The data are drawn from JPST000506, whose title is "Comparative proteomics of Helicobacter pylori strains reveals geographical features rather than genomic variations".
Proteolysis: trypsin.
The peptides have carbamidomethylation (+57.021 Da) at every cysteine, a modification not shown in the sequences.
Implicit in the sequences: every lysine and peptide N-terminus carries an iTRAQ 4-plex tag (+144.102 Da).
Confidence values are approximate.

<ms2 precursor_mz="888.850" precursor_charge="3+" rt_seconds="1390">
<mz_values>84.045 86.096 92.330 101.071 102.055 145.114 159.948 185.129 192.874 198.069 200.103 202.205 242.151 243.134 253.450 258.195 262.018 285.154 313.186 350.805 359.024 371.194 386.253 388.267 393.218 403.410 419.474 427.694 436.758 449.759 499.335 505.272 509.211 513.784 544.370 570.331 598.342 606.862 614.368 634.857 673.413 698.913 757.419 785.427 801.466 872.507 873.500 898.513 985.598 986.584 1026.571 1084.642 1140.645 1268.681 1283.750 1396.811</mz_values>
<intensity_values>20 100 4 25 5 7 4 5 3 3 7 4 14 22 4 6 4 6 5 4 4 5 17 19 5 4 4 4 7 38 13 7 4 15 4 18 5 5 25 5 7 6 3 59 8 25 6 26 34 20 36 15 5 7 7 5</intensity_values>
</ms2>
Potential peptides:
- LQLN[+0.9840]GNLQLELAQVLAQERPK (0.98)
Calculated monoisotopic mass: 2663.5214 Da; Share of listed intensity explained: 75%; Bonds covered: 17 of 20; Observed mass: 2663.528 Da; Order not fixed by the main ion series: G5-N6, L9-E10, P20-K21
Explained peaks:
84.045,imm. E-H2O
86.096,imm. L/I
101.071,imm. Q
102.055,imm. E
185.129,internal-LA
200.103,internal-AQ
242.151,internal-QL
243.134,internal-LE
258.195,b1+
285.154,internal-GNL
313.186,internal-LAQ
371.194,internal-QLE
386.253,b2+
388.267,y2+
436.758,y6++
499.335,b3+
544.370,y3+
598.342,y9-NH3++
606.862,y9++
614.368,b4+
673.413,y4+
698.913,y11++
785.427,b6+
801.466,y5+
872.507,y6+
898.513,b7+
985.598,y7+
1026.571,b8+
1084.642,y8+
1268.681,b10+
1283.750,y10+